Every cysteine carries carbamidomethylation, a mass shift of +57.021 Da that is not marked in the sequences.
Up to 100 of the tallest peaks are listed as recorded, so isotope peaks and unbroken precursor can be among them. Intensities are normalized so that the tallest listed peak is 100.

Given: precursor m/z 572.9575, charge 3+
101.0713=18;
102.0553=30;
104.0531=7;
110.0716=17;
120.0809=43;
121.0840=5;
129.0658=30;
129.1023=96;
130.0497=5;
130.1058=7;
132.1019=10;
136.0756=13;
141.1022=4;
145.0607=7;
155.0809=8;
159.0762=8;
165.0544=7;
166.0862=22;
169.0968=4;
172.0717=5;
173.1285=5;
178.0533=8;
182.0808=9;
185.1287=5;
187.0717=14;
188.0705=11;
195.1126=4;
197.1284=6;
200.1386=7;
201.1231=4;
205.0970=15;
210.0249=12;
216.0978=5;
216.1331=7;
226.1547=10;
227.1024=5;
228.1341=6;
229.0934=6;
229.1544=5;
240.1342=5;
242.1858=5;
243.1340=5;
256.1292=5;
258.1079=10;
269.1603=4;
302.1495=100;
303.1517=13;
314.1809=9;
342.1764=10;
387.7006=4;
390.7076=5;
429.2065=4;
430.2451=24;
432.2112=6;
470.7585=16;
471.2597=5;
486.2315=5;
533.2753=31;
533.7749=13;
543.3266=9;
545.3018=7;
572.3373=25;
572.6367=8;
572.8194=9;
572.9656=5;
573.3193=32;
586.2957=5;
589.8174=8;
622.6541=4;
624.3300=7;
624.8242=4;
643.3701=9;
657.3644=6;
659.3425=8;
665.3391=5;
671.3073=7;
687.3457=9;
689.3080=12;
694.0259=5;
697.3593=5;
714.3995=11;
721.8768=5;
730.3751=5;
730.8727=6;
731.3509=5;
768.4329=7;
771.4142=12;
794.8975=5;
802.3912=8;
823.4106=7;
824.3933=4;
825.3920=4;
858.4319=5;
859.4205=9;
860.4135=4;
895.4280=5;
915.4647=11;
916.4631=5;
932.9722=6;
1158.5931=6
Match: AGESSKELGSGGNIKPW
Confidence: 99%
Mods: none
Molecular formula: C74H117N21O26
Monoisotopic mass: 1715.8479 Da
Precursor mass error: +1.6 ppm
Bond coverage: 13 of 16
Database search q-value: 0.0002
Taxon: Homo sapiens
Precursor neutral mass: 1715.851 Da
Order not fixed by the main ion series: S4-E7
Explained peaks: y2 at 302.1495, immonium E at 102.0553, b2 at 129.0658, y3 at 430.2451, a2 at 101.0713, y1 at 205.0970, y2 isotope at 303.1517, b7 at 689.3080, y7 at 771.4142, y9 at 915.4647, y6 at 714.3995, b3 at 258.1079, GGNI internal at 342.1764, y4 at 543.3266, b9 at 859.4205, b8 at 802.3912, b7-H2O at 671.3073, y16 2+ at 823.4106, GGN internal at 229.0934, y14 2+ isotope at 730.8727, y5 at 657.3644, ESSK internal at 432.2112, y6-NH3 at 697.3593, y15 2+ at 794.8975, y8 at 858.4319, y14-NH3 2+ at 721.8768, y14 2+ at 730.3751, y9 isotope at 916.4631

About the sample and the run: The analysed material came from Homo sapiens. Sample conditions: material: prefrontal cortex, sarkosyl-insoluble filament extract; clinical group: FTLD-TDP type C; extract: sarkosyl-insoluble, chymotrypsin digest; fraction: 3. Protease for the digest: chymotrypsin. Instrument: Q Exactive Plus; fragmentation: HCD.